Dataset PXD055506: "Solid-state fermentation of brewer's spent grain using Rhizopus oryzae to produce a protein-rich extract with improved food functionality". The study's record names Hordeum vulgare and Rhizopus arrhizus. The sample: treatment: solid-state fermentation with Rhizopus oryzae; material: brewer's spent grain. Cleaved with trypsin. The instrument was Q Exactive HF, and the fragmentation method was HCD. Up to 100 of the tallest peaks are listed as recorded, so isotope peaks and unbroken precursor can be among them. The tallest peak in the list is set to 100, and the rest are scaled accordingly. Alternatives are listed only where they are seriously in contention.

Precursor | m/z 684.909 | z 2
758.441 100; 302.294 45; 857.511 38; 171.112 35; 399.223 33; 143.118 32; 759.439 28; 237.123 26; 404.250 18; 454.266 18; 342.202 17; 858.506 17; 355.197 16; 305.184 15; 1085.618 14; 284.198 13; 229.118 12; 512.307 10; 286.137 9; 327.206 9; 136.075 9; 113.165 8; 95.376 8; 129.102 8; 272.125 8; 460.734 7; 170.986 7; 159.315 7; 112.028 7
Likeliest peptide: GLLDIVPTGVVTGK
Certainty: 0.99
Lower-ranked matches: n/a
Calculated monoisotopic mass: 1367.8024 Da
Bond coverage: 7 of 13
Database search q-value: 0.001
Protein match: Fructose-bisphosphate aldolase (G6F51_001769, A0A9P6YME4)
Location: 2-15
Protein's organism: Rhizopus oryzae
Observed mass: 1367.803 Da
Order taken from the database: G1-L2, P7-V10, T12-K14
Fragment assignments: 305.184 y(3); 404.250 y(4); 758.441 y(8); 857.511 y(9); 1085.618 y(11); 171.112 b(2); 284.198 b(3); 399.223 b(4); 512.307 b(5); 129.102 y(1)-H2O; 143.118 a(2); 229.118 int LD; 342.202 int LLD; 355.197 int VPTG; 454.266 int PTGVV; 759.439 y(8) iso1